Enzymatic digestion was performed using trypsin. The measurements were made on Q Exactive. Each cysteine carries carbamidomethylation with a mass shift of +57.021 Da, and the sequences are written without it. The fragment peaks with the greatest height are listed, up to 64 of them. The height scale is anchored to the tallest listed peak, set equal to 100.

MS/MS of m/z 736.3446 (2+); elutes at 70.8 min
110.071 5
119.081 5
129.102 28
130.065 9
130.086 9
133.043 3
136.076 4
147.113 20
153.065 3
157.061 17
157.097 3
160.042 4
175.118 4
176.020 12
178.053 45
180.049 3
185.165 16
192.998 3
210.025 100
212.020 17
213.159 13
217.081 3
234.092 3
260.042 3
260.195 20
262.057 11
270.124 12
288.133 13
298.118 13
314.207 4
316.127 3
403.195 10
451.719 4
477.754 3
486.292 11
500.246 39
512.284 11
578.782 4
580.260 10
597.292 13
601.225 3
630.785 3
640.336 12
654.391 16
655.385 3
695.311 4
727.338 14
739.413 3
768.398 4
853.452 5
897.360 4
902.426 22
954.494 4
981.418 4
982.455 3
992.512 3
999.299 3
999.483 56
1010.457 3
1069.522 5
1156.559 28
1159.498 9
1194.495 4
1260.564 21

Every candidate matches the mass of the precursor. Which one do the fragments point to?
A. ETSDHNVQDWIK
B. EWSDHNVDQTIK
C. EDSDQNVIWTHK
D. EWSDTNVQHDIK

Best fit: D
Per candidate, the matched b and y ions number 2 for A, 8 for B, 1 for C and 12 for D.

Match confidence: 99%
Matched peaks:
m/z 110.071: immonium H
m/z 129.102: y1-H2O+
m/z 130.086: y1-NH3+
m/z 147.113: y1+
m/z 260.195: y2+
m/z 288.133: a2+
m/z 298.118: b2-H2O+
m/z 316.127: b2+
m/z 477.754: y8++
m/z 512.284: y4+
m/z 578.782: y10++
m/z 601.225: b5-H2O+
m/z 640.336: y5+
m/z 727.338: p-H2O++
m/z 739.413: y6+
m/z 853.452: y7+
m/z 954.494: y8+
m/z 1069.522: y9+
m/z 1156.559: y10+
m/z 1194.495: b10-H2O+
Likely co-fragmented peptide: VITCPPHMAYGAR (2+, m/z 736.86): y1+ 175.118, b2+ 213.159, b3+ 314.207, y8+ 902.426, y9+ 999.483, y11+ 1260.564